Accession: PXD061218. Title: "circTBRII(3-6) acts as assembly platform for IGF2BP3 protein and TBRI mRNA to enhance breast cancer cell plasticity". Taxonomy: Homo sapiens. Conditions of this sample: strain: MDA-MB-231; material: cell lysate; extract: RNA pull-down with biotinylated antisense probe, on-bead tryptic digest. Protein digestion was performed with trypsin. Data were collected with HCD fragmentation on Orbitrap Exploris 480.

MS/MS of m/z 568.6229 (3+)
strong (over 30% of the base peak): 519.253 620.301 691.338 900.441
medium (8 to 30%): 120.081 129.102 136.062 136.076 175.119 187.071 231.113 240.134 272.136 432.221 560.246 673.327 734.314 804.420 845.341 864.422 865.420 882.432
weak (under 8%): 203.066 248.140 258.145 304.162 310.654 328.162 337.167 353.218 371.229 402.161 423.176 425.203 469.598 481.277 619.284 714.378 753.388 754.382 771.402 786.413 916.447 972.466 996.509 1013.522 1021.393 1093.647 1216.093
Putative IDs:
1. EKIQGSAGEIATSQER - almost certain
Mods: none | Precursor error: -1.0 ppm | Intensity explained: 68% | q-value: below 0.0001 | From protein: NFX1-type zinc finger-containing protein 1 (ZNFX1, Q9P2E3) | Species: Homo sapiens
Peaks accounted for: 175.119 (y1 +R), 304.162 (y2 +E), 432.221 (y3 +Q), 519.253 (y4 +S), 620.301 (y5 +T), 310.654 (y5^2), 691.338 (y6 +A), 804.420 (y7 +I), 258.145 (b2 +EK), 371.229 (b3 +I), 714.378 (b7), 771.402 (b8 +G), 900.441 (b9 +E), 1013.522 (b10 +I), 673.327 (y6-H2O), 337.167 (y6-H2O^2), 786.413 (y7-H2O), 972.466 (y9-H2O), 240.134 (b2-H2O), 353.218 (b3-H2O), 481.277 (b4-H2O), 753.388 (b8-H2O), 882.432 (b9-H2O), 996.509 (b10-NH3), 187.071 (internal GE)